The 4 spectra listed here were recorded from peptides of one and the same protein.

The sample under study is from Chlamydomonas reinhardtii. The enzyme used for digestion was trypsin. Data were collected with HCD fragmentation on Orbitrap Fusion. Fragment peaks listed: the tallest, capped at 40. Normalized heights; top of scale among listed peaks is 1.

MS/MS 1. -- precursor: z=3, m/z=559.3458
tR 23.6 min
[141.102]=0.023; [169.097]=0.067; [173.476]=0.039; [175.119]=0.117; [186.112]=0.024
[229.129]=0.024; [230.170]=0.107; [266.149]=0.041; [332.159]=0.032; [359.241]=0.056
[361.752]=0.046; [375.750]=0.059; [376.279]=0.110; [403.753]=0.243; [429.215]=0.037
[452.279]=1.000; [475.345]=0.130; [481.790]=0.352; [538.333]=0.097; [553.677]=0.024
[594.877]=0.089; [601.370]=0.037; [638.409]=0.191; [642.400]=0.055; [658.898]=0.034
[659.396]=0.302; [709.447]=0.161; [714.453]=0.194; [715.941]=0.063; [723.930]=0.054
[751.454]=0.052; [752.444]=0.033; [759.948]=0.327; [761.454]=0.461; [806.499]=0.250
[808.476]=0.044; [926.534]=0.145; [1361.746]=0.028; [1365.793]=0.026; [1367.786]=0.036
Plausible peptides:
  (+229.16)-YK(+229.16)PDIIEIAR (confidence 99%)
Peak labels:
[141.102]=0.023 [?]; [169.097]=0.067 [?]; [173.476]=0.039 [?]; [175.119]=0.117 [y1]; [186.112]=0.024 [?]
[229.129]=0.024 [y2-17]; [230.170]=0.107 [whole tag]; [266.149]=0.041 [?]; [332.159]=0.032 [?]; [359.241]=0.056 [y3]
[361.752]=0.046 [?]; [375.750]=0.059 [b2^2+]; [376.279]=0.110 [?]; [403.753]=0.243 [?]; [429.215]=0.037 [?]
[452.279]=1.000 [?]; [475.345]=0.130 [?]; [481.790]=0.352 [b4^2+]; [538.333]=0.097 [b5^2+]; [553.677]=0.024 [?]
[594.877]=0.089 [b6^2+]; [601.370]=0.037 [y5]; [638.409]=0.191 [?]; [642.400]=0.055 [y9^2+]; [658.898]=0.034 [?]
[659.396]=0.302 [b7^2+]; [709.447]=0.161 [?]; [714.453]=0.194 [y6]; [715.941]=0.063 [b8^2+]; [723.930]=0.054 [?]
[751.454]=0.052 [b9^2+]; [752.444]=0.033 [?]; [759.948]=0.327 [?]; [761.454]=0.461 [?]; [806.499]=0.250 [?]
[808.476]=0.044 [?]; [926.534]=0.145 [y8]; [1361.746]=0.028 [?]; [1365.793]=0.026 [?]; [1367.786]=0.036 [?]

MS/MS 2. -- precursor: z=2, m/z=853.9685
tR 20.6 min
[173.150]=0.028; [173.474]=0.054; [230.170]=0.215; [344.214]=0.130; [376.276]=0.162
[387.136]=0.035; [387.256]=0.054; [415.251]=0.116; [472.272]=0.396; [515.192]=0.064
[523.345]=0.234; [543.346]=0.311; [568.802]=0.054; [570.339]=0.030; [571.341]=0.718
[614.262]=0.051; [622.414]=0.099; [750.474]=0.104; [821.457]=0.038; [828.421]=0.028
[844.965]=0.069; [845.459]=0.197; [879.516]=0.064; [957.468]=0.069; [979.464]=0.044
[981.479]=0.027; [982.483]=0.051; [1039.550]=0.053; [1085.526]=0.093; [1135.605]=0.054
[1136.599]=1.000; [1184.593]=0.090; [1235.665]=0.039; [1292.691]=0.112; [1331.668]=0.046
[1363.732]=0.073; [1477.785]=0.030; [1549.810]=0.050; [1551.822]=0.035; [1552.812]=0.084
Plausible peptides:
  (+229.16)-NAGVPC(+57.02)EQVFK(+229.16) (confidence 99%)
Peak labels:
[173.150]=0.028 [?]; [173.474]=0.054 [?]; [230.170]=0.215 [whole tag]; [344.214]=0.130 [b1]; [376.276]=0.162 [y1]
[387.136]=0.035 [internal PC(+57.02)E]; [387.256]=0.054 [a2]; [415.251]=0.116 [b2]; [472.272]=0.396 [b3]; [515.192]=0.064 [internal PC(+57.02)EQ]
[523.345]=0.234 [y2]; [543.346]=0.311 [a4]; [568.802]=0.054 [y7^2+]; [570.339]=0.030 [?]; [571.341]=0.718 [b4]
[614.262]=0.051 [internal PC(+57.02)EQV]; [622.414]=0.099 [y3]; [750.474]=0.104 [y4]; [821.457]=0.038 [?]; [828.421]=0.028 [b6]
[844.965]=0.069 [parent-18^2+]; [845.459]=0.197 [parent-17^2+]; [879.516]=0.064 [y5]; [957.468]=0.069 [b7]; [979.464]=0.044 [?]
[981.479]=0.027 [?]; [982.483]=0.051 [?]; [1039.550]=0.053 [y6]; [1085.526]=0.093 [b8]; [1135.605]=0.054 [?]
[1136.599]=1.000 [y7]; [1184.593]=0.090 [b9]; [1235.665]=0.039 [y8]; [1292.691]=0.112 [y9]; [1331.668]=0.046 [b10]
[1363.732]=0.073 [y10]; [1477.785]=0.030 [?]; [1549.810]=0.050 [?]; [1551.822]=0.035 [?]; [1552.812]=0.084 [?]

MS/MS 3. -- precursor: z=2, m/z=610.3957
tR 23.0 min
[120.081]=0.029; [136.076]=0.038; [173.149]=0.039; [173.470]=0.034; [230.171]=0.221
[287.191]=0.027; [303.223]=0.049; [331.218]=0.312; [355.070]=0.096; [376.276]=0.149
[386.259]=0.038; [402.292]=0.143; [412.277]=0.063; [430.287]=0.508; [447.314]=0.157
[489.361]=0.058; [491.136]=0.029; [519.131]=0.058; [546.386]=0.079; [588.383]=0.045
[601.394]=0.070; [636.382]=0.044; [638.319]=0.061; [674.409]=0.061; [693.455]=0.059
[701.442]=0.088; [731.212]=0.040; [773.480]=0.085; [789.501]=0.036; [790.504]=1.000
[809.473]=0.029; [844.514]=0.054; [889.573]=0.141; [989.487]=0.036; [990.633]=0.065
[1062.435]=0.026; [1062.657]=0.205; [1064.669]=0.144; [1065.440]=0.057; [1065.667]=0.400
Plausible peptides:
  (+229.16)-TVPFVAK(+229.16) (confidence 99%)
Peak labels:
[120.081]=0.029 [immonium F]; [136.076]=0.038 [?]; [173.149]=0.039 [?]; [173.470]=0.034 [?]; [230.171]=0.221 [whole tag]
[287.191]=0.027 [?]; [303.223]=0.049 [a1]; [331.218]=0.312 [b1]; [355.070]=0.096 [?]; [376.276]=0.149 [y1]
[386.259]=0.038 [?]; [402.292]=0.143 [a2]; [412.277]=0.063 [b2-18]; [430.287]=0.508 [b2]; [447.314]=0.157 [y2]
[489.361]=0.058 [?]; [491.136]=0.029 [?]; [519.131]=0.058 [?]; [546.386]=0.079 [y3]; [588.383]=0.045 [?]
[601.394]=0.070 [parent-18^2+]; [636.382]=0.044 [?]; [638.319]=0.061 [?]; [674.409]=0.061 [b4]; [693.455]=0.059 [y4]
[701.442]=0.088 [?]; [731.212]=0.040 [?]; [773.480]=0.085 [b5]; [789.501]=0.036 [?]; [790.504]=1.000 [y5]
[809.473]=0.029 [?]; [844.514]=0.054 [b6]; [889.573]=0.141 [y6]; [989.487]=0.036 [?]; [990.633]=0.065 [?]
[1062.435]=0.026 [?]; [1062.657]=0.205 [?]; [1064.669]=0.144 [?]; [1065.440]=0.057 [?]; [1065.667]=0.400 [?]

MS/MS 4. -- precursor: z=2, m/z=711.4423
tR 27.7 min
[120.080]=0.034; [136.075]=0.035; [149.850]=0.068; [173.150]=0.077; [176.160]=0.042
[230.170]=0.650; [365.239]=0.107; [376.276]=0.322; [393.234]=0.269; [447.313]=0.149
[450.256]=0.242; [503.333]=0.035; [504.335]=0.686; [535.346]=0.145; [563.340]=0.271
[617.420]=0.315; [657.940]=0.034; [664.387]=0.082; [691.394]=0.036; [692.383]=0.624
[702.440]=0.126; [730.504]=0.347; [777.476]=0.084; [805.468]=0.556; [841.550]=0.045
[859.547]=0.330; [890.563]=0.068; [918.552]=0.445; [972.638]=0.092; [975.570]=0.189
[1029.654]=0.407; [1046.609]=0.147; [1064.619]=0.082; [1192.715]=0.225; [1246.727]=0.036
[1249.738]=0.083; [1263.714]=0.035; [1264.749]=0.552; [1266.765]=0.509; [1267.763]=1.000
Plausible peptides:
  (+229.16)-YGIELIGAK(+229.16) (confidence 99%)
Peak labels:
[120.080]=0.034 [?]; [136.075]=0.035 [immonium Y]; [149.850]=0.068 [?]; [173.150]=0.077 [?]; [176.160]=0.042 [?]
[230.170]=0.650 [whole tag]; [365.239]=0.107 [a1]; [376.276]=0.322 [y1]; [393.234]=0.269 [b1]; [447.313]=0.149 [y2]
[450.256]=0.242 [b2]; [503.333]=0.035 [?]; [504.335]=0.686 [y3]; [535.346]=0.145 [a3]; [563.340]=0.271 [b3]
[617.420]=0.315 [y4]; [657.940]=0.034 [?]; [664.387]=0.082 [a4]; [691.394]=0.036 [?]; [692.383]=0.624 [b4]
[702.440]=0.126 [parent-18^2+]; [730.504]=0.347 [y5]; [777.476]=0.084 [a5]; [805.468]=0.556 [b5]; [841.550]=0.045 [?]
[859.547]=0.330 [y6]; [890.563]=0.068 [?]; [918.552]=0.445 [b6]; [972.638]=0.092 [y7]; [975.570]=0.189 [b7]
[1029.654]=0.407 [y8]; [1046.609]=0.147 [b8]; [1064.619]=0.082 [?]; [1192.715]=0.225 [?]; [1246.727]=0.036 [?]
[1249.738]=0.083 [?]; [1263.714]=0.035 [?]; [1264.749]=0.552 [?]; [1266.765]=0.509 [?]; [1267.763]=1.000 [?]

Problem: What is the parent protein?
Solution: Carbamoyl phosphate synthase arginine-specific large chain, chloroplastic (CHLRE_08g358580v5, A0A2K3DGA4).

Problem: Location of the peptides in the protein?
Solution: YGIELIGAK (191-199), TVPFVAK (941-947), YKPDIIEIAR (1045-1054), NAGVPCEQVFK (1075-1085).

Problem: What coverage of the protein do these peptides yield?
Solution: 37/1177 residues (3%).